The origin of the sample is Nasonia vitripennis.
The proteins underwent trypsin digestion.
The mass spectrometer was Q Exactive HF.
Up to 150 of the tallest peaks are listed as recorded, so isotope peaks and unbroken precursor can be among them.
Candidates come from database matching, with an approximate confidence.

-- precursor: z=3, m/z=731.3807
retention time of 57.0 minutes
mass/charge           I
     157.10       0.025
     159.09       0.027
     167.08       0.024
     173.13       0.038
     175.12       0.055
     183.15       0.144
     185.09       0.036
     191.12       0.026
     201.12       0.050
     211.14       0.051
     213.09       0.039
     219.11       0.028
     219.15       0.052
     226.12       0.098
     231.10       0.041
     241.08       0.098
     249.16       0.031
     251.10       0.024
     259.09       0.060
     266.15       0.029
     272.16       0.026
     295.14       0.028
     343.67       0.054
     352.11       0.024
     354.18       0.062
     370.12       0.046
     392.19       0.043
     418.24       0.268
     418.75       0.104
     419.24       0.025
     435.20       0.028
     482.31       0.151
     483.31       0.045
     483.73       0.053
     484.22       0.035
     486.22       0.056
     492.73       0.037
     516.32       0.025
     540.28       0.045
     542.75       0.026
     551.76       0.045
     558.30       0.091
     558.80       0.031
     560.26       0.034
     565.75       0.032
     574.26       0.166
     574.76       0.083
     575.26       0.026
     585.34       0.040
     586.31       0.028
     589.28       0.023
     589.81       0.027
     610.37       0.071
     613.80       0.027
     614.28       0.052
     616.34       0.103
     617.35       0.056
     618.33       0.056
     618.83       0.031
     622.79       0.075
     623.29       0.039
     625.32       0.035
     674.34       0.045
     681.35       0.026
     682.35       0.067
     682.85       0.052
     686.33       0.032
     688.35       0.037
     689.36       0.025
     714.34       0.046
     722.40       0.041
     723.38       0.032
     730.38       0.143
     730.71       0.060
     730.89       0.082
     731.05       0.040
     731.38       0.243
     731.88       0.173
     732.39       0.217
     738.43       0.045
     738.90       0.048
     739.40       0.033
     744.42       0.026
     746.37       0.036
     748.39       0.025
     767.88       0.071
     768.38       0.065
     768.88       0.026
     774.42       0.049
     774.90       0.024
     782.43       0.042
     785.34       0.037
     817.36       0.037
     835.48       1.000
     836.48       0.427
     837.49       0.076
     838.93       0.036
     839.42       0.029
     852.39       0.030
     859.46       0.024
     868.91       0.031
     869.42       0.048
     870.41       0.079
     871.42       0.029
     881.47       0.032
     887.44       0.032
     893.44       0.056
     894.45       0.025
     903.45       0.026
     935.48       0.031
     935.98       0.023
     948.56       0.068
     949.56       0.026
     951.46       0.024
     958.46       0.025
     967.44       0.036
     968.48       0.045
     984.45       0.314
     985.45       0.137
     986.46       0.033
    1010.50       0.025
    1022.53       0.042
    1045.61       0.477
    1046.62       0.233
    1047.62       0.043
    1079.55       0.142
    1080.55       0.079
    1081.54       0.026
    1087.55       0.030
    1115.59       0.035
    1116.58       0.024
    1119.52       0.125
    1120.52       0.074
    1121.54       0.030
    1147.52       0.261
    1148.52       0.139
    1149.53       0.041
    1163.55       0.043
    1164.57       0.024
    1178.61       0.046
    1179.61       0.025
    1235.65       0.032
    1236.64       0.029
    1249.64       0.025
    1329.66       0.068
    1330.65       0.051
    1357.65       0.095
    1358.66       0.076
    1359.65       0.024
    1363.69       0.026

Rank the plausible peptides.
* DYRGPPPSNYPIPQQPPLR 99%

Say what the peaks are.
int. PS-CO = 157.10 | int. PS-H2O = 167.08 | y1 = 175.12 | int. PI-CO = 183.15 | int. PS = 185.09 | int. PI = 211.14 | int. PQ = 226.12 | a2 = 251.10 | b5++ = 295.14 | b6++ = 343.67 | int. PQQ = 354.18 | b7++ = 392.19 | y7++ = 418.24 | y7++ isotope = 418.75 | y7++ 2nd isotope = 419.24 | b3 = 435.20 | y4 = 482.31 | y4 isotope = 483.31 | b9-H2O++ = 483.73 | b9-NH3++ = 484.22 | b9++ = 492.73 | b10-NH3++ = 565.75 | b10++ = 574.26 | b10++ isotope = 574.76 | b10++ 2nd isotope = 575.26 | b11-NH3++ = 614.28 | b11++ = 622.79 | b11++ isotope = 623.29 | b6 = 686.33 | parent+++ = 731.38 | y6 = 738.43 | y7 = 835.48 | y7 isotope = 836.48 | y7 2nd isotope = 837.49 | b8-H2O = 852.39 | b8 = 870.41 | b8 isotope = 871.42 | y8 = 948.56 | b9 = 984.45 | b9 isotope = 985.45 | b9 2nd isotope = 986.46 | y9 = 1045.61 | y9 isotope = 1046.62 | y9 2nd isotope = 1047.62 | a10 = 1119.52 | a10 isotope = 1120.52 | a10 2nd isotope = 1121.54 | b10 = 1147.52 | b10 isotope = 1148.52 | b10 2nd isotope = 1149.53 | a12 = 1329.66 | a12 isotope = 1330.65 | b12 = 1357.65 | b12 isotope = 1358.66 | b12 2nd isotope = 1359.65
Likely co-fragmented peptide: EEEEEALNAVGYDDIGGVRK/3 at m/z 731.68, with b2 = 259.09 | y5 = 516.32 | y9 = 1022.53 | y10 = 1079.55 | y11 = 1178.61 | y13 = 1363.69